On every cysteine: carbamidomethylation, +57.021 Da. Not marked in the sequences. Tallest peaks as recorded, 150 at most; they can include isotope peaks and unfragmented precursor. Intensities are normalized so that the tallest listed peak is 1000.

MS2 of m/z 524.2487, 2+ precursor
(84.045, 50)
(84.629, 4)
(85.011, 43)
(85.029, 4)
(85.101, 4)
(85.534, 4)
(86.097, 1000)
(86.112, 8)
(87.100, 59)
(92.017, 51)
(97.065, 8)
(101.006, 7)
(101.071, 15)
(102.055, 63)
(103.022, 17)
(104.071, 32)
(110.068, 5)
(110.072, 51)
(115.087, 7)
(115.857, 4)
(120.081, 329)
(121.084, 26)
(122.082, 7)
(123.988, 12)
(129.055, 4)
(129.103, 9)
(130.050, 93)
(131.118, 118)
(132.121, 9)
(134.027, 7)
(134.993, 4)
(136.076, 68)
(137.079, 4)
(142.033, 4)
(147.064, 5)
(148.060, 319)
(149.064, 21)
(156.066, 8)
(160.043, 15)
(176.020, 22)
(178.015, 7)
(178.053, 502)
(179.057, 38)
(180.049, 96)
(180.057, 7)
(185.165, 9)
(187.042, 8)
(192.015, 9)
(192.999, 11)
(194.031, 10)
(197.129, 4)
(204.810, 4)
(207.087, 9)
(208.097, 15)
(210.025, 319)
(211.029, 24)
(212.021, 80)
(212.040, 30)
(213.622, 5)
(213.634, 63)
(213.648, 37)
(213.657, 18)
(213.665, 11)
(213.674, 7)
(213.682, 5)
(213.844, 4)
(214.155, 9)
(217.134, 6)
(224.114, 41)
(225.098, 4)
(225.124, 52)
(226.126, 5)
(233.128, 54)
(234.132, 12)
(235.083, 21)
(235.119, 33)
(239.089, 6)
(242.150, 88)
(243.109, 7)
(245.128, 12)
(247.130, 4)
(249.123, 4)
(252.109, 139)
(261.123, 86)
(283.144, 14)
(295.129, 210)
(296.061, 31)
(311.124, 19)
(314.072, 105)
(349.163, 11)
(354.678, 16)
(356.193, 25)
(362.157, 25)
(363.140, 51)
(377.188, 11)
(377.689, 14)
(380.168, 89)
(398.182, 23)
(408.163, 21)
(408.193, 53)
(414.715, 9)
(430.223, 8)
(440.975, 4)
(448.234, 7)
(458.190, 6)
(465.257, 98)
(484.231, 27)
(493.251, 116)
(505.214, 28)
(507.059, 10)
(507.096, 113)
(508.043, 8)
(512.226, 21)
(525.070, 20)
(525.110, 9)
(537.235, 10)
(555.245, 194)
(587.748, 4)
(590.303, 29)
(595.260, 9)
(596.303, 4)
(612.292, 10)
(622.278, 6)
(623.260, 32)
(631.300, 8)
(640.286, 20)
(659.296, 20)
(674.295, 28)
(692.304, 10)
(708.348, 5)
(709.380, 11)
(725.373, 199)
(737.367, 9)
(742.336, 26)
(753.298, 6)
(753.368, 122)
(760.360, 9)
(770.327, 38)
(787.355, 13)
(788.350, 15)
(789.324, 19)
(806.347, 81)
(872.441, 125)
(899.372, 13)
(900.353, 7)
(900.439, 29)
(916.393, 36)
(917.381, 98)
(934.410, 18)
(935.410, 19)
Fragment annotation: 148.060 [y(1) +E], 295.129 [y(2) +F], 555.245 [y(4) +P[Oxidation]F], 692.304 [y(5) +H], 806.347 [y(6) +N], 934.410 [y(7) +Q], 242.150 [b(2) +IQ], 356.193 [b(3) +N], 493.251 [b(4) +H], 247.130 [b(4)++], 753.368 [b(6) +P[Oxidation]F], 377.188 [b(6)++], 900.439 [b(7) +F], 130.050 [y(1)-H2O], 537.235 [y(4)-H2O], 674.295 [y(5)-H2O], 789.324 [y(6)-NH3], 916.393 [y(7)-H2O], 917.381 [y(7)-NH3], 225.124 [b(2)-NH3], 214.155 [a(2)], 465.257 [a(4)], 725.373 [a(6)], 872.441 [a(7)], 224.114 [int(NH-CO)], 233.128 [int(P[Oxidation]F-CO)], 243.109 [int(QN)], 252.109 [int(NH)], 261.123 [int(P[Oxidation]F)], 380.168 [int(QNH)], 398.182 [int(HP[Oxidation]F)], 408.193 [int(P[Oxidation]FF)], 512.226 [int(NHP[Oxidation]F)], 84.045 [imm E-H2O], 86.097 [imm L/I], 101.071 [imm Q], 102.055 [imm E], 110.072 [imm H], 120.081 [imm F], 87.100 [imm L/I iso1], 121.084 [imm F iso1], 149.064 [y(1) iso1], 226.126 [b(2)-NH3 iso1], 234.132 [int(P[Oxidation]F-CO) iso1], 935.410 [y(7) iso1]
Suggested sequence: IQNHP[Oxidation]FFE (confidence 0.70)
Measured neutral mass: 1046.483 Da

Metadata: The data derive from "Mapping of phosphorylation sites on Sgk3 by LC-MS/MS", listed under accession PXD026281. Sample: Homo sapiens. Sample details: strain: Sf9 insect cells (expression host); material: purified recombinant Sgk3 protein; extract: GluC digest. The digestion used Glu-C. These spectra were measured on Q Exactive. Fragment m/z values are singly charged equivalents where a charge could be assigned, and as recorded otherwise.